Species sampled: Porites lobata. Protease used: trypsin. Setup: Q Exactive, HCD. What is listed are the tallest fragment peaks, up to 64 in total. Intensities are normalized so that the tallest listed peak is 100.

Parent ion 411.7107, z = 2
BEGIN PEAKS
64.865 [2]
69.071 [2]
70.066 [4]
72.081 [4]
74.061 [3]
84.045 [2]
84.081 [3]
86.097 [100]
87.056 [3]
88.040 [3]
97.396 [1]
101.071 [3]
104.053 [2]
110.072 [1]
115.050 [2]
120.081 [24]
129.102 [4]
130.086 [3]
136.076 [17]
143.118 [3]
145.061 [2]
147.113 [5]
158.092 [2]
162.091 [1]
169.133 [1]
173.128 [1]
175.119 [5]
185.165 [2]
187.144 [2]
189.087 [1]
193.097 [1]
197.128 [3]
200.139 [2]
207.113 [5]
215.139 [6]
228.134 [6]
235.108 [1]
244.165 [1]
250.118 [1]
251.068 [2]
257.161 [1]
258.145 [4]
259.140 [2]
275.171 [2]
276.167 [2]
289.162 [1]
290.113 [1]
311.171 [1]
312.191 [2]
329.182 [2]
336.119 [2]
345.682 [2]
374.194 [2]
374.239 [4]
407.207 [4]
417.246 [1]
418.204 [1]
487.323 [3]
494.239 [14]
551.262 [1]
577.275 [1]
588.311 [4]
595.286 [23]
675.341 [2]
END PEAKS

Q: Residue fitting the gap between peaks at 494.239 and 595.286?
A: Here the gap is 101.047, a match for threonine (T) with its residue mass of 101.048.

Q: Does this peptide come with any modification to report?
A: No, none.

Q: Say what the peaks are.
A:
m/z 175.12: y1
m/z 276.17: y2
m/z 407.21: y3
m/z 494.24: y4
m/z 595.29: y5
m/z 115.05: b2
m/z 228.13: b3
m/z 329.18: b4
m/z 158.09: y1-NH3
m/z 259.14: y2-NH3
m/z 577.28: y5-H2O
m/z 345.68: y6-H2O(2+)
m/z 374.19: y7-H2O(2+)
m/z 311.17: b4-H2O
m/z 87.06: a2
m/z 200.14: a3
m/z 187.14: internal IT-CO
m/z 189.09: internal TS
m/z 197.13: internal IT-H2O
m/z 215.14: internal IT
m/z 74.06: imm. T
m/z 86.10: imm. L/I
m/z 104.05: imm. M

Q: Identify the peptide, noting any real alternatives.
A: GGITSMTR (prob. 99%)

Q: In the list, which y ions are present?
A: y1, y2, y3, y4 and y5.